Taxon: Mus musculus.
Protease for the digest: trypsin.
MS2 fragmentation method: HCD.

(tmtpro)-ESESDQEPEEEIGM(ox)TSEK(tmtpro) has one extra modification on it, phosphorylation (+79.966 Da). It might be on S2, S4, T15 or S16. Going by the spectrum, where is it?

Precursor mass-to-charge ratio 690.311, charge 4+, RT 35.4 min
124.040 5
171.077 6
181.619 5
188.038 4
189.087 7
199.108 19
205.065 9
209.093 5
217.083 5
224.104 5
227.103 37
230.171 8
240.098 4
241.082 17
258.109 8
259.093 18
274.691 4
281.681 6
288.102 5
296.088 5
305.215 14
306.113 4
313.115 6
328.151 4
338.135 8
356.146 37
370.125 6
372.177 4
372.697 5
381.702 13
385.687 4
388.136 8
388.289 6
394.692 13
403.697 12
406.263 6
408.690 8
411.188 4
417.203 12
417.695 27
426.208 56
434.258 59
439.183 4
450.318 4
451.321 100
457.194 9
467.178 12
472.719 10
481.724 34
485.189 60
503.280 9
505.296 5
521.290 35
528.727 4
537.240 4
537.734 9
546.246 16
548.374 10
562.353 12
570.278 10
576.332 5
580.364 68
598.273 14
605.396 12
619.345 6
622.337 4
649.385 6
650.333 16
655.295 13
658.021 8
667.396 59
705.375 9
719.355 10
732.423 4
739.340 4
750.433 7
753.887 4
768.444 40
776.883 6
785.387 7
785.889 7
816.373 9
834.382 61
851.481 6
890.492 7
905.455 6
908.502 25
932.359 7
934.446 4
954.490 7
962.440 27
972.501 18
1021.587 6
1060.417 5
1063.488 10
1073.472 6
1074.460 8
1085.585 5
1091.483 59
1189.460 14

With the modification at S4, the peptide reads (tmtpro)-ESES(ph)DQEPEEEIGM(ox)TSEK(tmtpro). Putting the modification on S4 matches b2 at 521.290 and b3 at 650.333; putting it on S2 does not. The site that agrees with y4 at 768.444, y6 at 972.501 and b7 at 1189.460 is S4 and not T15. S4 accounts for y3 at 667.396, y4 at 768.444 and y6 at 972.501, which S16 cannot do.

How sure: 0.99
Ion assignments: y1 = 451.321, y2 = 580.364, y3 = 667.396, y4 = 768.444, y6 = 972.501, y7 = 1085.585, y11++ = 785.387, b1 = 434.258, b2 = 521.290, b3 = 650.333, b5 = 932.359, b6 = 1060.417, b7 = 1189.460, y2-H2O = 562.353, y2-H2O++ = 281.681, y3-H2O = 649.385, y4-H2O = 750.433, y5-CH4SO = 851.481, y6-CH4SO = 908.502, y6-H2O = 954.490, y7-CH4SO = 1021.587, b2-H2O = 503.280, b4-H3PO4 = 719.355, b5-H3PO4 = 834.382, b6-H3PO4 = 962.440, b7-H3PO4 = 1091.483, a1 = 406.263, a3 = 622.337, internal-TS-H2O = 171.077, internal-TS = 189.087, internal-EP-CO = 199.108, internal-GM(ox) = 205.065, internal-EP-H2O = 209.093, internal-SE = 217.083, internal-EP = 227.103, internal-QE-H2O = 240.098, internal-EE-H2O = 241.082, internal-QE = 258.109, internal-EE = 259.093, internal-GM(ox)T-H2O = 288.102, internal-GM(ox)T = 306.113, internal-EPE-H2O = 338.135, internal-EPE = 356.146, internal-EEE-H2O = 370.125, internal-EEI = 372.177, internal-EEE = 388.136, internal-EPEE = 485.189, internal-PEEEI = 598.273, internal-PEEEIG = 655.295, cleaved tag = 305.215, y11++ 13C = 785.889